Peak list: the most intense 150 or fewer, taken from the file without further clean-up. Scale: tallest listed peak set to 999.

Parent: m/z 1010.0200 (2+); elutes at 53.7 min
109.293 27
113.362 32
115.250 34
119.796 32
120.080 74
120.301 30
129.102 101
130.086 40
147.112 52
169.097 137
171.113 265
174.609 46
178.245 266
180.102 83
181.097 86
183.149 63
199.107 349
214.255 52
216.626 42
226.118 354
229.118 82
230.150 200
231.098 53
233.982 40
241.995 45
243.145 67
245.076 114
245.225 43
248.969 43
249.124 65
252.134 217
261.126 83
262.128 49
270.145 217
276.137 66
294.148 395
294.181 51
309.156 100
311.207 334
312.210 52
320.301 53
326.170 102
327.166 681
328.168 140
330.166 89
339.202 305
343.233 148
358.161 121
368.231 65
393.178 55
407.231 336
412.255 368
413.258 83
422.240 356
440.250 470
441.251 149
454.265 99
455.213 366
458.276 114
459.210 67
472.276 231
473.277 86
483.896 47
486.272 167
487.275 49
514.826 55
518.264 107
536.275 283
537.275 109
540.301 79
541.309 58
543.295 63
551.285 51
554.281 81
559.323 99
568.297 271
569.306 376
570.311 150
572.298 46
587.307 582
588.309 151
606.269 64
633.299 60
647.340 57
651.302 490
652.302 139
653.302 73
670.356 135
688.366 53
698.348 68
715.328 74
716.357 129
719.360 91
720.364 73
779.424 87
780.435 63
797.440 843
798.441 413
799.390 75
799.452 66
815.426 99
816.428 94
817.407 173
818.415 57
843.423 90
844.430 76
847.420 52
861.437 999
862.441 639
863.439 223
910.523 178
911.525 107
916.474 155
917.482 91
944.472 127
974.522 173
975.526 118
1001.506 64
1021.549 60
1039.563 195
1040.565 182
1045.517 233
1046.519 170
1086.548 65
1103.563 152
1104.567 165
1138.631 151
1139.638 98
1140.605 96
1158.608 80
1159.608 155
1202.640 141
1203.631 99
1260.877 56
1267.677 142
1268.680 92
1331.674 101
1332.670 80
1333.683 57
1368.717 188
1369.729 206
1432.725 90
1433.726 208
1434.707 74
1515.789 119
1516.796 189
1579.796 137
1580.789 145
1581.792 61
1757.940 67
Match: TPAGLFTEVELPIN(deam)EIM(ox)K
Match probability: 0.99
Formula: C91H147N19O30S | Intensity explained: 81% | Bonds covered: 15 of 17 | Order taken from the database: T1-P2, P12-I13
Fragment matches: 861.437 -> y(7); 797.440 -> y(7)-CH4SO; 327.166 -> b(4); 862.441 -> y(7) iso1; 587.307 -> y(5)-CH4SO; 651.302 -> y(5); 440.250 -> b(5); 798.441 -> y(7)-CH4SO iso1; 294.148 -> y(2); 569.306 -> b(6)-H2O; 412.255 -> a(5); 455.213 -> int PIN(deam)E; 422.240 -> b(5)-H2O; 226.118 -> int PAG; 199.107 -> b(2); 407.231 -> y(3); 339.202 -> int PAGL; 536.275 -> y(4); 568.297 -> int PIN(deam)EI; 171.113 -> a(2); 1045.517 -> b(10); 472.276 -> y(4)-CH4SO; 863.439 -> y(7) iso2; 252.134 -> b(3)-H2O; 270.145 -> b(3); 1369.729 -> y(12)-CH4SO iso1; 230.150 -> y(2)-CH4SO; 1039.563 -> y(9)-CH4SO; 1516.796 -> y(13)-CH4SO iso1; 1368.717 -> y(12)-CH4SO; 1040.565 -> y(9)-CH4SO iso1; 910.523 -> y(8)-CH4SO; 817.407 -> b(8); 974.522 -> y(8); 1046.519 -> b(10) iso1; 486.272 -> int PAGLF; 1104.567 -> y(9) iso1; 916.474 -> b(9); 1103.563 -> y(9); 588.309 -> y(5)-CH4SO iso1; 1138.631 -> y(10)-CH4SO; 570.311 -> b(6)-H2O iso1; 441.251 -> b(5) iso1; 343.233 -> y(3)-CH4SO; 1580.789 -> y(13) iso1; 1267.677 -> y(11)-CH4SO; 1202.640 -> y(10); 328.168 -> b(4) iso1; 652.302 -> y(5) iso1; 1579.796 -> y(13); 169.097 -> int PA; 670.356 -> b(7)-H2O; 358.161 -> int EVE; 1515.789 -> y(13)-CH4SO; 975.526 -> y(8) iso1; 245.076 -> int N(deam)E; 537.275 -> y(4) iso1; 911.525 -> y(8)-CH4SO iso1; 518.264 -> y(4)-H2O; 326.170 -> int PIN(deam); 129.102 -> y(1)-H2O; 1331.674 -> y(11); 309.156 -> b(4)-H2O; 1139.638 -> y(10)-CH4SO iso1; 1268.680 -> y(11)-CH4SO iso1; 917.482 -> b(9) iso1; 843.423 -> y(7)-H2O; 1432.725 -> y(12); 330.166 -> int TEV; 473.277 -> y(4)-CH4SO iso1; 181.097 -> b(2)-H2O; 261.126 -> int IM(ox); 413.258 -> a(5) iso1; 229.118 -> int EV; 1332.670 -> y(11) iso1; 1158.608 -> b(11); 844.430 -> y(7)-H2O iso1; 799.390 -> b(8)-H2O; 715.328 -> int PIN(deam)EIM(ox); 120.080 -> immonium F; 653.302 -> y(5) iso2; 459.210 -> int TEVE; 276.137 -> y(2)-H2O; 249.124 -> int FT; 1086.548 -> y(9)-NH3; 1001.506 -> precursor-NH3++; 1581.792 -> y(13) iso2; 1333.683 -> y(11) iso2; 818.415 -> b(8) iso1; 231.098 -> int TE; 688.366 -> b(7); 147.112 -> y(1); 487.275 -> int PAGLF iso1; 130.086 -> y(1)-NH3

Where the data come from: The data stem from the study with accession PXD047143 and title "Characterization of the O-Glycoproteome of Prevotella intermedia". The sample originates from Prevotella intermedia ATCC 25611 = DSM 20706. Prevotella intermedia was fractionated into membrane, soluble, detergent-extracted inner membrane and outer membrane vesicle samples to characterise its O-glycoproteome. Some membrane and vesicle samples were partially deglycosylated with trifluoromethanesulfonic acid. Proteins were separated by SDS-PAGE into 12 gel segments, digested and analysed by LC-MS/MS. Sample conditions: strain: ATCC 25611. Enzyme used for proteolysis: trypsin. Instrument of acquisition: Orbitrap Fusion Lumos.